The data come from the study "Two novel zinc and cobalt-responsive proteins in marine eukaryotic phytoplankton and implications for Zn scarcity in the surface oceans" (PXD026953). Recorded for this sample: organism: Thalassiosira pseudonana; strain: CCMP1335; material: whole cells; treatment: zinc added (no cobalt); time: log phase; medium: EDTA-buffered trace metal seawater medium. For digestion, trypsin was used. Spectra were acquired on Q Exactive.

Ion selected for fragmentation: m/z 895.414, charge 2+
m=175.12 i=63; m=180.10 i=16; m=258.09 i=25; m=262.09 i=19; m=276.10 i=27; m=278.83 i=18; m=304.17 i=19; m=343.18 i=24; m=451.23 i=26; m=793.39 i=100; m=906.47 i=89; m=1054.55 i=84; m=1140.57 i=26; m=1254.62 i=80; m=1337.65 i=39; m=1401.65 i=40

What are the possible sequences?
GMSIM[Oxidation]NSFINDIFER
Reliability: 0.99
Lower-ranked matches: none in contention

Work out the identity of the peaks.
175.12 y1
258.09 b3-18
262.09 int. M[Oxidation]N
276.10 b3
304.17 y2
451.23 y3
793.39 y6
906.47 y7
1140.57 y9
1254.62 y10
1337.65 y11-64
1401.65 y11

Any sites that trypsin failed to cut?
None.

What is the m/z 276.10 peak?
m/z 276.10 is b3: the first 3 residues (GMS), charge 1+.

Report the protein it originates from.
Histone H2B (H2B-1b, B7FWR8, Phaeodactylum tricornutum), residues 50 to 64 (other genes whose proteins hold it: 10).